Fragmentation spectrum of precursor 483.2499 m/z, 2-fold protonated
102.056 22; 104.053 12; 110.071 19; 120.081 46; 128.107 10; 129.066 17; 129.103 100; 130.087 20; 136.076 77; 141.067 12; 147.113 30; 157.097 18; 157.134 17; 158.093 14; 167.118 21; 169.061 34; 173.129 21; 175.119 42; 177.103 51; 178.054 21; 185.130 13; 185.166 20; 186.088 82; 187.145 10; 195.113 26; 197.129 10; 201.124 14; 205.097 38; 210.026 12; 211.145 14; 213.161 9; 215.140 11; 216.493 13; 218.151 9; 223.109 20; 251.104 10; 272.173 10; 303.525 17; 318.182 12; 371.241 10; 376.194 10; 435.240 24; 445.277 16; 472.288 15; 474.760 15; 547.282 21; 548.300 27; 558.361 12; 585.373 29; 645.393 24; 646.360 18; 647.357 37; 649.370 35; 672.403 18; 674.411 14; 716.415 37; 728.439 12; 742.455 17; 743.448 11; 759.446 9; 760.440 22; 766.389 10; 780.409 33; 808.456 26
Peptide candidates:
1. GQMTILM(+15.99)R (fairly high)
Mods: oxidation on M7; Calculated monoisotopic mass: 964.4834 Da; Share of listed intensity explained: 24%; Bond coverage: 4 of 7; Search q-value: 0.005
Ions assigned:
102.056 22 "unknown"; 104.053 12 "M immonium"; 110.071 19 "unknown"; 120.081 46 "unknown"; 128.107 10 "unknown"; 129.066 17 "unknown"; 129.103 100 "unknown"; 130.087 20 "unknown"; 136.076 77 "unknown"; 141.067 12 "unknown"; 147.113 30 "unknown"; 157.097 18 "unknown"; 157.134 17 "unknown"; 158.093 14 "a2"; 167.118 21 "unknown"; 169.061 34 "b2-NH3"; 173.129 21 "unknown"; 175.119 42 "y1"; 177.103 51 "unknown"; 178.054 21 "unknown"; 185.130 13 "unknown"; 185.166 20 "unknown"; 186.088 82 "b2"; 187.145 10 "unknown"; 195.113 26 "unknown"; 197.129 10 "unknown"; 201.124 14 "unknown"; 205.097 38 "unknown"; 210.026 12 "unknown"; 211.145 14 "unknown"; 213.161 9 "unknown"; 215.140 11 "unknown"; 216.493 13 "unknown"; 218.151 9 "unknown"; 223.109 20 "unknown"; 251.104 10 "unknown"; 272.173 10 "unknown"; 303.525 17 "unknown"; 318.182 12 "unknown"; 371.241 10 "y3-CH4SO"; 376.194 10 "unknown"; 435.240 24 "y3"; 445.277 16 "unknown"; 472.288 15 "unknown"; 474.760 15 "unknown"; 547.282 21 "unknown"; 548.300 27 "unknown"; 558.361 12 "unknown"; 585.373 29 "y5-CH4SO"; 645.393 24 "unknown"; 646.360 18 "unknown"; 647.357 37 "unknown"; 649.370 35 "y5"; 672.403 18 "unknown"; 674.411 14 "unknown"; 716.415 37 "y6-CH4SO"; 728.439 12 "unknown"; 742.455 17 "unknown"; 743.448 11 "unknown"; 759.446 9 "unknown"; 760.440 22 "unknown"; 766.389 10 "unknown"; 780.409 33 "y6"; 808.456 26 "unknown"

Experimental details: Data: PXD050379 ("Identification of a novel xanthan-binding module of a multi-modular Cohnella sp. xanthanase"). The sample was prepared from Cohnella sp. Sample conditions: strain: 56 VKM B-36720; genome: JAZDQE000000000; material: culture supernatant (secretome); extract: in-gel tryptic digest. The digestion used trypsin. Recorded with HCD fragmentation (instrument: Q Exactive HF).